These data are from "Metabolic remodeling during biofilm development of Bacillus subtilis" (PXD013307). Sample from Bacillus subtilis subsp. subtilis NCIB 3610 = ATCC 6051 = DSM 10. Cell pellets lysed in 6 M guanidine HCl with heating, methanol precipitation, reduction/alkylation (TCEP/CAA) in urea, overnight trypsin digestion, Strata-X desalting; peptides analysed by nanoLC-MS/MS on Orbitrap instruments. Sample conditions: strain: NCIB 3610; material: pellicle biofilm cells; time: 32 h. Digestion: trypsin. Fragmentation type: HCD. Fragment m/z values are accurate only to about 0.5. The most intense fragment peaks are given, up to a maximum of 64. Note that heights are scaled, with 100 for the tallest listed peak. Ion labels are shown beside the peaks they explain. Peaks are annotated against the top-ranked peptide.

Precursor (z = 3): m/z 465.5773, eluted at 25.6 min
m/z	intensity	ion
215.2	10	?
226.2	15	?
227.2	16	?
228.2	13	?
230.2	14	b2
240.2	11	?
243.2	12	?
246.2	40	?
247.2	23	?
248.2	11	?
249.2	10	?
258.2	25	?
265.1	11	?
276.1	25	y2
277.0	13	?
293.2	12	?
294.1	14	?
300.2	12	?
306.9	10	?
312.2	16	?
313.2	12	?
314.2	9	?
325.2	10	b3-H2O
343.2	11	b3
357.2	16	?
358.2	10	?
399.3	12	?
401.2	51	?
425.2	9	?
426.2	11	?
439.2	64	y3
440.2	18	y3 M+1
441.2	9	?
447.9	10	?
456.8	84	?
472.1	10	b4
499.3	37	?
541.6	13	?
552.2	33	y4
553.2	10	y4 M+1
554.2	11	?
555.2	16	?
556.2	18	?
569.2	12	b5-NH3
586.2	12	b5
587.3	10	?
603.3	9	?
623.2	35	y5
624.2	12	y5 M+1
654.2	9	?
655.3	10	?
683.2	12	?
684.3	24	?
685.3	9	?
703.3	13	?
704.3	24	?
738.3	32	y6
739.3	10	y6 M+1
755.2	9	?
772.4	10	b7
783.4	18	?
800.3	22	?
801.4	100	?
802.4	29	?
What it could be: {"TKLENADALYEK": "99%"}
Modified residues: none
Elemental formula: C61H99N15O22
Mass error: +0.8 ppm
Matched intensity: 26%
Bond coverage: 9 of 11
Protein: Uncharacterized protein YqeH (yqeH, P54453)
Residues: 287-298
Order not shown by the fragments: T1-K2, E11-K12